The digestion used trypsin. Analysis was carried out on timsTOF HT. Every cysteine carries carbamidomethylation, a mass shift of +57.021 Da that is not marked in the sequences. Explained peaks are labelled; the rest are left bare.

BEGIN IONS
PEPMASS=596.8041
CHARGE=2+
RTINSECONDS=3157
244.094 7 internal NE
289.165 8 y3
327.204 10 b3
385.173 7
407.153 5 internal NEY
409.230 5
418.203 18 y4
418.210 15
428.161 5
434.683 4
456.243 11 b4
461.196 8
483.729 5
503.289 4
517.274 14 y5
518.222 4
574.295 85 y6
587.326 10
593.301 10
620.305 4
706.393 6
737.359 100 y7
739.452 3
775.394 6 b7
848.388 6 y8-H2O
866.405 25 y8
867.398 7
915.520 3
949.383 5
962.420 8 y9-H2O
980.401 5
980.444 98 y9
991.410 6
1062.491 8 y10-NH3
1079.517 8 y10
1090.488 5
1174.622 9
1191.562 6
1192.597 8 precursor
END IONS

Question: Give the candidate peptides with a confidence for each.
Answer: LVNEYGVEGGR
Confidence: 99%

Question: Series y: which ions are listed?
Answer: y3, y4, y5, y6, y7, y8, y9 and y10.

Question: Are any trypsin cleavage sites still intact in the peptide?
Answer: It has none.

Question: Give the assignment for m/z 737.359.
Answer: The ion observed at m/z 737.359 is y7. It represents the last 7 residues (YGVEGGR), charge 1+.

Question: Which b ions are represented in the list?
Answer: b3, b4 and b7.